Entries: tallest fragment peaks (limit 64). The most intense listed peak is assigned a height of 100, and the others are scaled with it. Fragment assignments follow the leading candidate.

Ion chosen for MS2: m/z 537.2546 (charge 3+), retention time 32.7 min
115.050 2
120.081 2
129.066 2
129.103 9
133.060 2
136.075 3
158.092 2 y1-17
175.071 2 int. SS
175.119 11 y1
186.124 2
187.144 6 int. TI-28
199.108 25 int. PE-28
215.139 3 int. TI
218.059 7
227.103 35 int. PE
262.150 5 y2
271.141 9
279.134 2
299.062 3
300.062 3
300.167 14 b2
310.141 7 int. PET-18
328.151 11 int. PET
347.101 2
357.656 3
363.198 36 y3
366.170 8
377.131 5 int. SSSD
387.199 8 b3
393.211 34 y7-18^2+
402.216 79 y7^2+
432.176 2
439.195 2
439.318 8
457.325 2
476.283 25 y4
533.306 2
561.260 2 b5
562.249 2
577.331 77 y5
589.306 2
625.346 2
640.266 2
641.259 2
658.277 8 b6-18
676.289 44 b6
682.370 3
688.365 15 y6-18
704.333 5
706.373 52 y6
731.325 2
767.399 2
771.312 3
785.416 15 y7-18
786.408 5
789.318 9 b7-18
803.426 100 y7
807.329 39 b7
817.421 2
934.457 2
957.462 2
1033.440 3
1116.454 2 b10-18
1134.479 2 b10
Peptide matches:
- GK[GG]SSSDMPETITSR (very strong, 99%)
Chemical formula: C63H108N20O27S
Calculated mass: 1608.7413 Da
Intensity explained: 86%
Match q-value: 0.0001

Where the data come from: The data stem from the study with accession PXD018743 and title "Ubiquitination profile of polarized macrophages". The analysed material came from Mus musculus. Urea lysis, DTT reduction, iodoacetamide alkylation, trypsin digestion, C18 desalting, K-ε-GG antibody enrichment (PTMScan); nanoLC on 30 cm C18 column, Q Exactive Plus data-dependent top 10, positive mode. Experimental condition: material: macrophages; treatment: vehicle (PBS); extract: K-ε-GG ubiquitin remnant peptide enrichment. Proteins were subjected to digestion with trypsin. Fragmentation = HCD.